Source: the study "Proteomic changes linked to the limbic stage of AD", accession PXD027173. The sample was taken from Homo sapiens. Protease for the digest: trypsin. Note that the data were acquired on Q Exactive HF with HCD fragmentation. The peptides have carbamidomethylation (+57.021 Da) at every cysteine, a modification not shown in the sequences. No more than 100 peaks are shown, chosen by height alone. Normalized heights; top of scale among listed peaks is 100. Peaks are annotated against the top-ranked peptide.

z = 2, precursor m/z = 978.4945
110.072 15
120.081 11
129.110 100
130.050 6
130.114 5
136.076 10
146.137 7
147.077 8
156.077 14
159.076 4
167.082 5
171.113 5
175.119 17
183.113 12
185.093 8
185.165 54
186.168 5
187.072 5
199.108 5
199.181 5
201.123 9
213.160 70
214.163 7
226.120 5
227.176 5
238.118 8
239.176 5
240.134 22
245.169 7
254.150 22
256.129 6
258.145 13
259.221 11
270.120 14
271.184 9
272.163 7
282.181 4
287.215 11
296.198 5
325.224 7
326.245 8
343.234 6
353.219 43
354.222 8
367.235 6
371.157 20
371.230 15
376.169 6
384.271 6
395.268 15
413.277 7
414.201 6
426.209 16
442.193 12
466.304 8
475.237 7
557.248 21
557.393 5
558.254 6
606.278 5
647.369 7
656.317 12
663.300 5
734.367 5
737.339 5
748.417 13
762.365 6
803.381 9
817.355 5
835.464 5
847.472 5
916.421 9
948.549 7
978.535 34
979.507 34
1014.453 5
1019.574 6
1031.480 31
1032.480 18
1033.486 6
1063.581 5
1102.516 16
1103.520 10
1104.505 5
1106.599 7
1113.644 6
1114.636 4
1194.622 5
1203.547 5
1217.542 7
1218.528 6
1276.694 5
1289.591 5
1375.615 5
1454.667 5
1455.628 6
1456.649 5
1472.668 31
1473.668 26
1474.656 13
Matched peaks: 156.077 [y1 +H], 270.120 [y2 +N], 426.209 [y4 +GV], 557.248 [y5 +M], 656.317 [y6 +V], 803.381 [y7 +F], 1031.480 [y9 +PM], 1102.516 [y10 +A], 1217.542 [y11 +D], 1375.615 [y13 +SA], 1472.668 [y14 +P], 213.160 [b2 +VI], 326.245 [b3 +I], 413.277 [b4 +S], 1014.453 [y9-NH3], 1454.667 [y14-H2O], 1455.628 [y14-NH3], 395.268 [b4-H2O], 466.304 [b5-H2O], 185.165 [a2], 238.118 [internal-SAP-H2O], 254.150 [internal-ISA-H2O], 256.129 [internal-SAP], 272.163 [internal-ISA], 371.157 [internal-PSAD], 376.169 [internal-PMF], 442.193 [internal-PSADA], 475.237 [internal-PMFV], 606.278 [internal-PMFVM], 663.300 [internal-PMFVMG], 110.072 [imm(H)], 120.081 [imm(F)], 186.168 [a2 13C], 214.163 [b2 13C], 558.254 [y5 13C], 1032.480 [y9 13C], 1033.486 [y9 13C2], 1103.520 [y10 13C], 1473.668 [y14 13C]
Interpretation: VIISAPSADAPMFVMGVNH, probability 99%
Mods: none
Calculated mass: 1954.9645 Da
Precursor mass error: +5.1 ppm
Matched intensity: 47%
Cleavages seen: 14 of 18
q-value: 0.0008
Source protein: Glyceraldehyde-3-phosphate dehydrogenase (GAPDH, P04406)
Taxon: Homo sapiens
Neutral mass: 1954.974 Da
Peptide ends: one end was not made by the enzyme